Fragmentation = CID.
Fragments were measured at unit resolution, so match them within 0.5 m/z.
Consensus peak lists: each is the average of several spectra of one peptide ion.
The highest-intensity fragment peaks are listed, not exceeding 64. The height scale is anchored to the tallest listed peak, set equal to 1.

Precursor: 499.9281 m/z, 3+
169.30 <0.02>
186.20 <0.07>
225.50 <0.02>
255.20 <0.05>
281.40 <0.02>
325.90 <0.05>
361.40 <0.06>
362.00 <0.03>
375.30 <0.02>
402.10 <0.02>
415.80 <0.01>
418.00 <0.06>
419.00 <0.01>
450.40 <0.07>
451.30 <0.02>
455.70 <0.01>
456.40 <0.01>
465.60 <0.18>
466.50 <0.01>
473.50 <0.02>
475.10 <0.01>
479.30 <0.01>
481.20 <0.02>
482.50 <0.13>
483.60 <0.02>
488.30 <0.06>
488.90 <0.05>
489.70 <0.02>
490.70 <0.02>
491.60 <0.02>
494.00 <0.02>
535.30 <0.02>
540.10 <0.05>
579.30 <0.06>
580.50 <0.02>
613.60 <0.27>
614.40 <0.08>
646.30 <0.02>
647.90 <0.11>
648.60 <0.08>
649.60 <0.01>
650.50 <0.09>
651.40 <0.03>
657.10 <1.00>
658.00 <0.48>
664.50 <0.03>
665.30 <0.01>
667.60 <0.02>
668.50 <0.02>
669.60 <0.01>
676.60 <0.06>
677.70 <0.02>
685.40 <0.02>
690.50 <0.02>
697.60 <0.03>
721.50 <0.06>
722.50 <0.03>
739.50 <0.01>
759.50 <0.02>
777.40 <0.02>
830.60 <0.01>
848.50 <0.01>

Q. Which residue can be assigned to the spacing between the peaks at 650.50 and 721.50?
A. For a gap of 71.00, the match is alanine (A), with residue mass 71.04.

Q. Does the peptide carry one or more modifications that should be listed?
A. No, none.

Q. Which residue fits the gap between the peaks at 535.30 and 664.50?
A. Delta = 129.20; match: glutamate (E) (residue mass 129.04).

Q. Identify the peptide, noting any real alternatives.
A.
1. GKSFDEIAAEFRK, near certain, 99%

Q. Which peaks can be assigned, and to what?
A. y11++ (657.10) | y10++ (613.60) | y8++ (482.50) | y11-H2O++ (647.90) | y5 (650.50) | b2 (186.20) | y3 (450.40) | b12++ (676.60) | y6 (721.50) | y7++ (418.00) | y6++ (361.40) | y9++ (540.10) | b3-H2O (255.20) | y5++ (325.90) | y5 13C (651.40) | b6 (664.50) | y6 13C (722.50) | b5 (535.30) | y3 13C (451.30)